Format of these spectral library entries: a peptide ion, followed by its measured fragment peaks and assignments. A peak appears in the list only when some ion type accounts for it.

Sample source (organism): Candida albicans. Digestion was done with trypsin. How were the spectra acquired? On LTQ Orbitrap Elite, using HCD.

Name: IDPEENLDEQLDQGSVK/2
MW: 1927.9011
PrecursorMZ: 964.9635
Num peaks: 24
101.0718 33 immonium Q
129.1032 79 y1-18
130.0870 37 y1-17
147.1142 84 y1
201.1248 35 a2
229.1196 37 b2
326.1734 32 b3
356.1469 75 internal PEE
390.2371 31 y4
470.1920 60 internal PEEN
518.2964 59 y5
583.2715 25 internal PEENL
633.3225 66 y6
681.2801 32 b6-17
698.3044 50 b6
746.4048 56 y7
842.3990 43 y15-17(2+)
850.9106 84 y15(2+)
857.4429 25 y8-17
874.4700 45 y8
1003.5147 39 y9
1118.5374 100 y10
1231.6212 49 y11
1474.6982 50 y13
Posterior probability: 99%